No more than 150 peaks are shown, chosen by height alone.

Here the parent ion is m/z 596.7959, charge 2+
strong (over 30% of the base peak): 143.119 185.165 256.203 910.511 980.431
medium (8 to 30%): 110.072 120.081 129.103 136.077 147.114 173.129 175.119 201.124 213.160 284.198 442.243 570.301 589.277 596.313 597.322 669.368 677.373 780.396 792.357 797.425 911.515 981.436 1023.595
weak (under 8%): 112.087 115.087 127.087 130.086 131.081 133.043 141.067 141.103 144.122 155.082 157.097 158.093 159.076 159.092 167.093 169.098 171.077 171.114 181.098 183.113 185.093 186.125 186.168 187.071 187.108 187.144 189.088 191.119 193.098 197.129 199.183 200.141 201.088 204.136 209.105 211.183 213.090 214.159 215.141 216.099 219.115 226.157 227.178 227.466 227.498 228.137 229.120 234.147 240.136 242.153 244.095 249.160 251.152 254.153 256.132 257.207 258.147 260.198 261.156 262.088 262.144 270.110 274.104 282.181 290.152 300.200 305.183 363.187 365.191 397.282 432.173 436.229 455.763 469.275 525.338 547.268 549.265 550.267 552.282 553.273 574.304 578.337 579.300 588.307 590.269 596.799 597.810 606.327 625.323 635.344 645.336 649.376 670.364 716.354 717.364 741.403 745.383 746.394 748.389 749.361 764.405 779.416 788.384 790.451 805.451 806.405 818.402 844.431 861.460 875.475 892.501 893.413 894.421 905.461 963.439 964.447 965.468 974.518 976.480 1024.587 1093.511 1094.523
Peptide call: VLSTNEWTDK - 99%
Modifications: none
Chemical formula: C52H81N13O19
Calculated mass: 1191.5772 Da
Bonds covered: 8 of 9
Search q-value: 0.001
Interpreted peaks:
* 129.103 = y1-18
* 130.086 = y1-17
* 147.114 = y1
* 159.092 = immonium W
* 185.165 = a2
* 186.168 = a2 M+1
* 213.160 = b2
* 262.144 = y2
* 282.181 = b3-18
* 363.187 = y3
* 547.268 = y9^2
* 549.265 = y4
* 550.267 = y4 M+1
* 596.799 = parent^2
* 792.357 = y6
* 893.413 = y7
* 894.421 = y7 M+1
* 980.431 = y8
* 981.436 = y8 M+1
* 1093.511 = y9
* 1094.523 = y9 M+1

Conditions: The protease used was trypsin. Run on Q Exactive HF, fragmented with HCD.